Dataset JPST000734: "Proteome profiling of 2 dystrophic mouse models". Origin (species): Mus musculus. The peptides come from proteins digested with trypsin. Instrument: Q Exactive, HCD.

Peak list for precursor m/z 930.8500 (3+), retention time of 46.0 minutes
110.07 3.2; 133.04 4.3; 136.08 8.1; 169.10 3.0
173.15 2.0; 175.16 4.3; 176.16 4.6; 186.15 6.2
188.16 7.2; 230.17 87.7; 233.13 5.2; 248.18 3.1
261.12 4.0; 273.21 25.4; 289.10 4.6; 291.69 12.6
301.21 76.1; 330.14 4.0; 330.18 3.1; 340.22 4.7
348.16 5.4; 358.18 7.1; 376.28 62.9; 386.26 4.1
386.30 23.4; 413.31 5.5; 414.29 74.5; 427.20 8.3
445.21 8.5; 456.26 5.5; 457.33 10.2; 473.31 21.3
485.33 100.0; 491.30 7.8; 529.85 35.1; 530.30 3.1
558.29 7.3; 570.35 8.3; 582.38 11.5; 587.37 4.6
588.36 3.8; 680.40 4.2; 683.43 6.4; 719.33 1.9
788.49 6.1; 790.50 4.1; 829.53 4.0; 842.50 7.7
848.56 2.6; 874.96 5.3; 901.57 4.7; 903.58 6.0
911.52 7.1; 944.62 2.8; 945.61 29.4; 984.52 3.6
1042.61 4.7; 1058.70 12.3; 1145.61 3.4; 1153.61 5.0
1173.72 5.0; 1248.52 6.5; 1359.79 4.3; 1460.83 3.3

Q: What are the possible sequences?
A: (tmt)-AIAPPYSLC(cam)QTGEDLPK(tmt)DK(tmt) (99%)

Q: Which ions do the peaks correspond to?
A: b3+ (485.33) | tag ion (230.17) | b1+ (301.21) | b2+ (414.29) | y1+ (376.28) | y5++ (529.85) | y4+ (945.61) | a1+ (273.21) | a2+ (386.30) | y4++ (473.31) | y5+ (1058.70) | b4+ (582.38) | a3+ (457.33) | internal-PPYS (445.21) | internal-PK(tmt)D (570.35) | imm Y (136.08) | y2+ (491.30) | b6+ (842.50) | internal-PPYSL (558.29) | b7-H2O+ (911.52) | internal-PPY (358.18) | internal-DLPK(tmt) (683.43) | internal-PYS (348.16) | y11++ (874.96) | internal-PY-CO (233.13) | y6+ (1173.72) | y16++ (1153.61) | b8+ (1042.61) | internal-C(cam)Q (289.10) | y6++ (587.37) | y8+ (1359.79) | imm C(cam) (133.04) | y8++ (680.40) | internal-PY (261.12) | internal-PYS-H2O (330.14) | y9+ (1460.83) | internal-AP (169.10) | y3+ (848.56)

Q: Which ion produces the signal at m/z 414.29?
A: The ion b2+ gives the peak at m/z 414.29; it corresponds to the first 2 residues (AI), charge 1+.

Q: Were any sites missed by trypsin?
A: 1 left uncut: after K17.